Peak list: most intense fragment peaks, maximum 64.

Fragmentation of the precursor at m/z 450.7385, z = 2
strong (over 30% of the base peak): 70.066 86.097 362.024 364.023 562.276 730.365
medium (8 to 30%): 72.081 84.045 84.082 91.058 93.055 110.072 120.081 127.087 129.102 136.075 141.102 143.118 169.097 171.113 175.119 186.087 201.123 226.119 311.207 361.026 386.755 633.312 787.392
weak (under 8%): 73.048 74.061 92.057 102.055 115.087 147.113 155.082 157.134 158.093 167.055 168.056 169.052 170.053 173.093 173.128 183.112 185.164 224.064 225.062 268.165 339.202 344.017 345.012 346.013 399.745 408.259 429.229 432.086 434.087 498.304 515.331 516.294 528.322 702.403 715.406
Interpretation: LGPALGGC(+57.02)R 0.95
PTMs: carbamidomethylation on C8; Chemical formula: C37H65N13O11S; Calculated monoisotopic mass: 899.4647 Da; Precursor mass error: -2.5 ppm; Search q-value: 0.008; Neutral mass: 899.462 Da; Stretches of unproven order: L5-C8
Interpreted peaks: {"immonium P": 70.07, "immonium L/I": 86.10, "a2": 143.12, "y1-NH3": 158.09, "b2": 171.11, "y1": 175.12, "int. GPA": 226.12, "b3": 268.17, "a4": 311.21, "b4": 339.20, "y5": 562.28, "y6": 633.31, "y7": 730.37, "y8": 787.39}

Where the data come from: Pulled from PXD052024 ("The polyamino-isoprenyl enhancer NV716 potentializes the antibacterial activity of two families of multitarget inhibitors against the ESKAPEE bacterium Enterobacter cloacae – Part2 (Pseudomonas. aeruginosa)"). The sample originates from Pseudomonas aeruginosa BWHPSA046. Target proteins of the cyclophostin/cyclipostin analog inhibitor probe CyC32yne were captured from a total lysate of Pseudomonas aeruginosa PAO1 by click-chemistry activity-based protein profiling. Probe-treated lysate was compared with a DMSO control lysate by label-free proteomics. Lysate (1 mg/mL) incubated with CyC32yne 200 µM or DMSO overnight; click reaction with desthiobiotin-PEG3-azide; acetone precipitation; streptavidin enrichment; in-gel trypsin digestion; nanoLC-MS/MS on Q Exactive Plus (HCD). Recorded for this sample: strain: PAO1; material: total cell lysate; extract: streptavidin enrichment of desthiobiotin-clicked proteins. Protease: trypsin. The instrument in this experiment was Q Exactive Plus. Multiply charged fragments may be listed at their singly charged m/z, since the data were charge-deconvoluted.